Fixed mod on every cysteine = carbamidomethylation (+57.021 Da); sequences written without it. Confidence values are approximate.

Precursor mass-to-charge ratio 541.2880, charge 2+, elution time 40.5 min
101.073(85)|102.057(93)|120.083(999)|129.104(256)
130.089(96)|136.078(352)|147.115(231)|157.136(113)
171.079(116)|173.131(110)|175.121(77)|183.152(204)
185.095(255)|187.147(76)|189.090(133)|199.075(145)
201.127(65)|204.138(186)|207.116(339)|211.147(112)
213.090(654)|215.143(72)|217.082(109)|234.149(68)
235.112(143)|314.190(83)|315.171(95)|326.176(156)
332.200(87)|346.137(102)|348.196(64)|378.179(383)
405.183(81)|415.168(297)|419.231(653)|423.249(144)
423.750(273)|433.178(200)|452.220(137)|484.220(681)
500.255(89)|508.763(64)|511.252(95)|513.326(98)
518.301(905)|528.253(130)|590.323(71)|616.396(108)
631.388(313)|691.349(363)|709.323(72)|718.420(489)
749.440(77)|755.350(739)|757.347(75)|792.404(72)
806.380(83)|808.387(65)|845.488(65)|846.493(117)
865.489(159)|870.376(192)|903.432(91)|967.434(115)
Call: ESFSIVSQGK - high
Modifications: none
Molecular formula: C47H76N12O17
Calculated mass: 1080.5451 Da
Matched intensity: 40%
Organism: Brochothrix thermosphacta
Identified fragments: 101.073 [Q immonium], 102.057 [a1], 120.083 [F immonium], 129.104 [y1-18], 130.089 [y1-17], 147.115 [y1], 189.090 [a2], 199.075 [b2-18], 204.138 [y2], 314.190 [y3-18], 315.171 [y3-17], 332.200 [y3], 348.196 [int FSI], 419.231 [y4], 433.178 [b4-18], 518.301 [y5], 631.388 [y6], 718.420 [y7], 865.489 [y8]

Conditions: The digesting enzyme was trypsin. MS instrument: Q Exactive HF-X | fragmentation: HCD.